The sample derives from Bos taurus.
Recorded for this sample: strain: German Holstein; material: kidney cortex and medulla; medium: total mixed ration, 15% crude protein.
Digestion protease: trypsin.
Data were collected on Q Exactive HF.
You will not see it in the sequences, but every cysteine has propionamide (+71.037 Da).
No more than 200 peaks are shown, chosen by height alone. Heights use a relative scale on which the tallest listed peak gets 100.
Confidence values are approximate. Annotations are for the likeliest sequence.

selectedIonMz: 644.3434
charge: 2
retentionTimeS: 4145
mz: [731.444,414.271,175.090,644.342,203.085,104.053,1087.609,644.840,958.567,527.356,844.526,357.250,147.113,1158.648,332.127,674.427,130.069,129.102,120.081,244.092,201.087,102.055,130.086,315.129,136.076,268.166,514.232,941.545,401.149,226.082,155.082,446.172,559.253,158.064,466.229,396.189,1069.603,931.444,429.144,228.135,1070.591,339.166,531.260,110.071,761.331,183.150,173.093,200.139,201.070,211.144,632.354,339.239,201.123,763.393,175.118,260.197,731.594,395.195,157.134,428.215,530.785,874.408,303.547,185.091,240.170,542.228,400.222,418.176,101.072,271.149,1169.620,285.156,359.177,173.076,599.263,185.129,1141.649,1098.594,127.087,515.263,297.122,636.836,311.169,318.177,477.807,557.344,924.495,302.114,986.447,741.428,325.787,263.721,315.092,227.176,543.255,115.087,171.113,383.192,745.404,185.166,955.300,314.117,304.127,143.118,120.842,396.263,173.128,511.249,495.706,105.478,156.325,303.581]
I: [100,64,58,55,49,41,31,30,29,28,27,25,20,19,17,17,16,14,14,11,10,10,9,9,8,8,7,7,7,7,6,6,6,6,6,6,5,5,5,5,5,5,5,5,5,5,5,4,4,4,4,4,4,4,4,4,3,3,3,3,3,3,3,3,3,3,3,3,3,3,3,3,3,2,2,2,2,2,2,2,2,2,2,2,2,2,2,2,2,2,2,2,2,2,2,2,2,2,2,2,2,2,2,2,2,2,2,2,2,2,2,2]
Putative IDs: none found
Measured neutral mass: 1286.672 Da